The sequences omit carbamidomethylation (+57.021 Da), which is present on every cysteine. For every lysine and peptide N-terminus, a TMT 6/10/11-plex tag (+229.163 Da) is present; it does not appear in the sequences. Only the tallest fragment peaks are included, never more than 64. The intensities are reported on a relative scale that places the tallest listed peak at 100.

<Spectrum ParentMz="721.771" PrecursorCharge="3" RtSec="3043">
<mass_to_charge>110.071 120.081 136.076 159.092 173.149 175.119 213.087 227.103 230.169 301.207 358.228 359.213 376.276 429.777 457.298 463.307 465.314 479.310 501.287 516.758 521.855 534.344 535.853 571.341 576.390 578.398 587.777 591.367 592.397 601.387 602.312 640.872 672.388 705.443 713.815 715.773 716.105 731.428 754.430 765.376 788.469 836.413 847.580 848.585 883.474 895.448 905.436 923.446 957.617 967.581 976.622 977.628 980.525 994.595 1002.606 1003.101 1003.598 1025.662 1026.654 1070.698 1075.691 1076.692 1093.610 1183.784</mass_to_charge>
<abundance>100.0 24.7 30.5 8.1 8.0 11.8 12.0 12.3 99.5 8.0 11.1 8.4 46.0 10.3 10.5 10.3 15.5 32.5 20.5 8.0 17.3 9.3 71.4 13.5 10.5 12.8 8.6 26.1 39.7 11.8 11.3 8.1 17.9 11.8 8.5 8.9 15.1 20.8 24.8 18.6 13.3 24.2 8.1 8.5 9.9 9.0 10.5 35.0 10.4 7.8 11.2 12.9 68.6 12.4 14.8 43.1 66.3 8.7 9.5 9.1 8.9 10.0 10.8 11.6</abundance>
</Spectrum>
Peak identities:
| m/z | ion |
|---|---|
| 376.28 | y1 |
| 534.34 | y3 |
| 591.37 | y4 |
| 754.43 | y5 |
| 883.47 | y6 |
| 980.53 | y7 |
| 1093.61 | y8 |
| 501.29 | b3 |
| 429.78 | b4++ |
| 957.62 | b5 |
| 479.31 | b5++ |
| 1070.70 | b6 |
| 535.85 | b6++ |
| 1183.78 | b7 |
| 592.40 | b7++ |
| 705.44 | b9++ |
| 715.77 | precursor-H2O+++ |
| 136.08 | Imm-Y |
| 230.17 | cleaved tag |
| 716.11 | precursor-H2O+++ M+1 |
Best hit: VGDKVLLPEYGGTK (firm, 99%)
Modifications: only the fixed ones; Molecular formula: C91[13C]12H170N19[15N]3O27; Calculated monoisotopic mass: 2162.2919 Da; Cleavages seen: 10 of 13; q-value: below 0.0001; Neutral mass: 2162.291 Da; Residues whose order the peaks leave open: V1-D3, G12-T13

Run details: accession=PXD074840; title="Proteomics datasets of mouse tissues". The material is from Mus musculus. Proteolysis was carried out with trypsin. Acquired on Orbitrap Exploris 240 with HCD.